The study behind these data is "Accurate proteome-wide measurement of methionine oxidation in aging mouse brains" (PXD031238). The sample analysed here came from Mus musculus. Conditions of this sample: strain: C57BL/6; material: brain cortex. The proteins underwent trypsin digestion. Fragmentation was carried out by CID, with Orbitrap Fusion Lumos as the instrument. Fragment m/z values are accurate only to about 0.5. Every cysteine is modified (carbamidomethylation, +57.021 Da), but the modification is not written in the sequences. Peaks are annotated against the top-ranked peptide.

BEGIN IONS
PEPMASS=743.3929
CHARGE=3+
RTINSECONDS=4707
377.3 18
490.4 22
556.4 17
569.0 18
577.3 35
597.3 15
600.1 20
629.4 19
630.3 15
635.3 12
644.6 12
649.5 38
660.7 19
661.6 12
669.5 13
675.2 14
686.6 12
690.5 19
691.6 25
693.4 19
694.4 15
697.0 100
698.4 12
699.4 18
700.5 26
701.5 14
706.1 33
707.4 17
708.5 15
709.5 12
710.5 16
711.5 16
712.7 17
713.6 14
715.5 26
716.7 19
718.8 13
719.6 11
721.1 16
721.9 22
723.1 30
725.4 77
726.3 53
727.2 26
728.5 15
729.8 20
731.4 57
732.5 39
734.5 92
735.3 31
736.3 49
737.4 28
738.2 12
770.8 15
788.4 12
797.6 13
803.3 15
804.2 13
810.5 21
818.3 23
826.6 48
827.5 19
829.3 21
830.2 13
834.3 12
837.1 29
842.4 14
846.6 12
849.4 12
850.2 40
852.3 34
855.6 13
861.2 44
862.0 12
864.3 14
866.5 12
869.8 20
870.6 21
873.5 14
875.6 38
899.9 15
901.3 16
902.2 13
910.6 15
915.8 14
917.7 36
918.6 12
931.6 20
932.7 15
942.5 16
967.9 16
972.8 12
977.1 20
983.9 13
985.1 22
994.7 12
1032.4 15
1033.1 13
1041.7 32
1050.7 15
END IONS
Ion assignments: y3 (377.3) | y4 (490.4) | y5 (577.3) | b5 (629.4) | b11^2+ (649.5) | y6 (690.5) | b12-H2O^2+ (697.0) | y12^2+ or b6 (700.5) | b12^2+ (706.1) | y7 (818.3) | b14^2+ (826.6) | b7 (829.3) | b7 M+1 (830.2) | b15-H2O^2+ (861.2) | b16-H2O^2+ (917.7) | y8 (931.6) | y8 M+1 (932.7) | b8 (942.5) | b17^2+ (977.1) | b18^2+ (1041.7)
Top candidate: LQEEEAELQQVLQLSLTEK
Probability correct: 0.90
Alternative assignments: none
Modifications: none
Formula: C96H162N24O36
Precursor error: -0.7 ppm
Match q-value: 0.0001
From protein: Ankyrin repeat domain-containing protein 13A (Ankrd13a, Q80UP5)
Neutral mass: 2227.157 Da
Order not shown by the fragments: L1-E5, A6-E7, Q9-V11